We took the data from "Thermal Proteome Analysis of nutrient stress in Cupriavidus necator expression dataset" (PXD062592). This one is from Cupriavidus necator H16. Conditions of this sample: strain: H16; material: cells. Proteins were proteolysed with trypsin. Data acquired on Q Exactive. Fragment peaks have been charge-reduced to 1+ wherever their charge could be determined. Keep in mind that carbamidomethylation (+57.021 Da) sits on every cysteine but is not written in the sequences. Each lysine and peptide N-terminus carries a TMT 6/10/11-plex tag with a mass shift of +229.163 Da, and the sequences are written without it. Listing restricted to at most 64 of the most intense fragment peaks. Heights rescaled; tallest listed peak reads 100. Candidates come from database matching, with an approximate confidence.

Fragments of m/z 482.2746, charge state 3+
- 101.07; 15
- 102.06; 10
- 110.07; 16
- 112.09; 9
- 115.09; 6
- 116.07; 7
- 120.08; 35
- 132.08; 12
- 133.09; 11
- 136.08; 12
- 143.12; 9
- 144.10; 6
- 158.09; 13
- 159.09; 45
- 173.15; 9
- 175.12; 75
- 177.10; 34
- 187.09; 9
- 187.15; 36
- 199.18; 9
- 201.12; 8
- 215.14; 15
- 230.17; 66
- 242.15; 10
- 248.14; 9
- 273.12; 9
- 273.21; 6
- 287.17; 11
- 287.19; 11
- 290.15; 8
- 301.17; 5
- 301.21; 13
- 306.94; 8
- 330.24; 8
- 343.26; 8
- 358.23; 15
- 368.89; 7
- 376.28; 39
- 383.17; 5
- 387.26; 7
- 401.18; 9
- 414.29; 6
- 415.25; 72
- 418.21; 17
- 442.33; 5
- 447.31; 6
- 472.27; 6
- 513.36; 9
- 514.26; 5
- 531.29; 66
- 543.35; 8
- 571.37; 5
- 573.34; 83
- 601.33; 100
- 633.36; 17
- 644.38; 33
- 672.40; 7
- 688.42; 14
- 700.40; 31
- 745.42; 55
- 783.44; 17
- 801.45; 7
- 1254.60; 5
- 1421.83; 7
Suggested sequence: GAGWVTLLQDR [99%]
Modifications: only the fixed ones
Elemental formula: C62[13C]4H106N17[15N]O18
Monoisotopic mass: 1443.8037 Da
Precursor mass error: -1.2 ppm
Intensity explained: 69%
Cleavages seen: 10 of 10
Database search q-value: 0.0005
Source protein: Acyl-CoA thioesterase (H16_A1500, Q0KBI9)
Position in protein: 51-61
Observed mass: 1443.802 Da
Order not fixed by the main ion series: none
Ion assignments:
- Q immonium, 101.07
- R-17 immonium, 112.09
- y1-17, 158.09
- W immonium, 159.09
- y1, 175.12
- internal TL-28, 187.15
- internal VT, 201.12
- internal TL, 215.14
- whole tag, 230.17
- internal LQ, 242.15
- y2-17, 273.12
- b1, 287.19
- y2, 290.15
- a2, 330.24
- b2, 358.23
- a3, 387.26
- y3-17, 401.18
- b3, 415.25
- y3, 418.21
- y4-17, 514.26
- y4, 531.29
- a4, 573.34
- b4, 601.33
- y5, 644.38
- a5, 672.40
- b5, 700.40
- y6, 745.42
- b6-18, 783.44
- b6, 801.45